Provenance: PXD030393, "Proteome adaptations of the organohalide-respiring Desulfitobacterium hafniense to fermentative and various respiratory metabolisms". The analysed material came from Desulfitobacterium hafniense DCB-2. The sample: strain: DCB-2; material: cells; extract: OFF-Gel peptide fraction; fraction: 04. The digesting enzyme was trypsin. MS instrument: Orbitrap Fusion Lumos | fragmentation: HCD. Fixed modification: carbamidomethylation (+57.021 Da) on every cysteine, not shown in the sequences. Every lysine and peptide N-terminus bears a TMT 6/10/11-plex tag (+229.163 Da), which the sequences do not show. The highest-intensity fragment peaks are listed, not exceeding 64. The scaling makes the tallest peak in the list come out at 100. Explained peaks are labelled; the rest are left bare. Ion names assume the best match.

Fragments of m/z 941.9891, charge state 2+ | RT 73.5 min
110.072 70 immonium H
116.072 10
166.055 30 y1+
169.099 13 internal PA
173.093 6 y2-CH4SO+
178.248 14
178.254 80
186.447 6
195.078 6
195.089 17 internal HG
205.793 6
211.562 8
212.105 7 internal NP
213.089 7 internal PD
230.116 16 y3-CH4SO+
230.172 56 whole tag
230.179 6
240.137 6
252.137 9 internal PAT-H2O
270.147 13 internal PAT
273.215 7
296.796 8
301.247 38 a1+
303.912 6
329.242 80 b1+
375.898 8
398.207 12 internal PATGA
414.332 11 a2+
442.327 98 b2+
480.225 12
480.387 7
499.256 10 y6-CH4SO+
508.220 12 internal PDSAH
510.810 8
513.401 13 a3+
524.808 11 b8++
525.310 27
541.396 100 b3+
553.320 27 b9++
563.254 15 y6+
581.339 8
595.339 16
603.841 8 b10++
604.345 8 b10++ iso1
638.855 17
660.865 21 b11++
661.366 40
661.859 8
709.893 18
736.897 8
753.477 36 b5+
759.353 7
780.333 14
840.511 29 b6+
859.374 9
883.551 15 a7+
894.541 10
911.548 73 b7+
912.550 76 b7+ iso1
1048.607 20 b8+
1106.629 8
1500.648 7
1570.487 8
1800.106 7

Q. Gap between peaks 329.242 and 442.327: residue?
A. The match is leucine or isoleucine (L/I): gap 113.085, residue mass 113.084.

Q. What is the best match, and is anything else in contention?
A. {"VIVPDSAHGTNPATGAM[Oxidation]": "90%", "VIVPDSAHGTNP[Oxidation]ATGAM": "10%"}